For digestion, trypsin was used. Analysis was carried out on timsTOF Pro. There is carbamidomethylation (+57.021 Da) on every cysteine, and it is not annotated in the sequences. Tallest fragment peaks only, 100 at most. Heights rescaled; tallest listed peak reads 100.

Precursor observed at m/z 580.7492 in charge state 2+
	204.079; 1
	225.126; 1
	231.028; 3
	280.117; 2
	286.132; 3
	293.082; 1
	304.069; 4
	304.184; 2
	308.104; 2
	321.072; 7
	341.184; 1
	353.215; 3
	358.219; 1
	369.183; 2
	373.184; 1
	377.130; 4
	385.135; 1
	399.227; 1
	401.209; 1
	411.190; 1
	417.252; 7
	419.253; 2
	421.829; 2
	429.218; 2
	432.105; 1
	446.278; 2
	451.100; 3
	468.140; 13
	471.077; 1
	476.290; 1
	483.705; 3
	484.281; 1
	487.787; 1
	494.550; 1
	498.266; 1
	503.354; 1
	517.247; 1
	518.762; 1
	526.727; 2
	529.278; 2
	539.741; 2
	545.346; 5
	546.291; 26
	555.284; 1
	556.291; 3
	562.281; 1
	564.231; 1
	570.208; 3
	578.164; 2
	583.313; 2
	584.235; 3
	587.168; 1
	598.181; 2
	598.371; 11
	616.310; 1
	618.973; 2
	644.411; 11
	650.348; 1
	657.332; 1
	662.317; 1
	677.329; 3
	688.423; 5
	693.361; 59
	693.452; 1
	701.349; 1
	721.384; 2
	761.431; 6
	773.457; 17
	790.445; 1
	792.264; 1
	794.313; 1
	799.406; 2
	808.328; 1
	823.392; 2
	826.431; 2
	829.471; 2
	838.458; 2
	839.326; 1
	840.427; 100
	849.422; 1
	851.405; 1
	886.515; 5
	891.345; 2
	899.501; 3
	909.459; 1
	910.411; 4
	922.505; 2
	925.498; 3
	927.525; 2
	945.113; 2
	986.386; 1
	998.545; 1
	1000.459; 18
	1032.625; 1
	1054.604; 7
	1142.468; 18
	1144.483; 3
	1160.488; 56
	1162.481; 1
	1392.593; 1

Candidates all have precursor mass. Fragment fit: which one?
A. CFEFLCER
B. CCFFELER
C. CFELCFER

Answer: B, CCFFELER.

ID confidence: secure
Matched peaks:
y3 417.252
y4 546.291
y5 693.361
y6 840.427
y7 1000.459
b2 321.072
b3 468.140
b7 986.386
y6-NH3 823.392
b6-H2O 839.326
prec 1160.488